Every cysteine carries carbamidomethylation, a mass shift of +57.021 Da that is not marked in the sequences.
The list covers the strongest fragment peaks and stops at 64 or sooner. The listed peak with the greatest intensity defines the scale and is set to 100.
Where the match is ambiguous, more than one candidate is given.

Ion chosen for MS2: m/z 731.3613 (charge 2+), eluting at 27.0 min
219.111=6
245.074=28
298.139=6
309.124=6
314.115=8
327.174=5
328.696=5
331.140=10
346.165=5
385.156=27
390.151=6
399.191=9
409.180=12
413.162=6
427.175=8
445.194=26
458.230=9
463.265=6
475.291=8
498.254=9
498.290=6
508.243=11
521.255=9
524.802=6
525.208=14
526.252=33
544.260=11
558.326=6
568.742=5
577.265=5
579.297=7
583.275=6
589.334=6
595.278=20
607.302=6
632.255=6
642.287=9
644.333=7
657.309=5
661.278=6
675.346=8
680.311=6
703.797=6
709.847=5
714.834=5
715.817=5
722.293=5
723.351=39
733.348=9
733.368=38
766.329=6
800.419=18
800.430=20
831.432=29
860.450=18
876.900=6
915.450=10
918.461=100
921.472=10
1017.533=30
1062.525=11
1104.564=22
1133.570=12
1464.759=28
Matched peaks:
- 675.346: y6
- 831.432: y8 +VG
- 918.461: y9 +S
- 1017.533: y10 +V
- 1104.564: y11 +S
- 245.074: b2 +ED
- 445.194: b4 +LS
- 544.260: b5 +V
- 526.252: b5-H2O
Ranked matches:
  EDLSVSVGNDTVAR (90%)
Precursor error: -1.8 ppm | Matched intensity: 34% | Cleavages seen: 6 of 13 | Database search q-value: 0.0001 | Residues the ladder does not order: E1-D2, V7-G8, N9-R14
Probable second peptide in the scan: QAMAFDPNNSQIK, 2+, precursor 732.35. Ions: y4 475.291, y5 589.334, y7 800.430, y8 915.450, y9 1062.525

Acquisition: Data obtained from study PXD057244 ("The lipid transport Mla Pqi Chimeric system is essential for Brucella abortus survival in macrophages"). The biological source of the sample is Brucella abortus. Sample details: material: cell lysate; extract: Strep-tag affinity pull-down of MpcA (MagStrep XT beads). enzyme=trypsin. Source instrument: timsTOF Pro.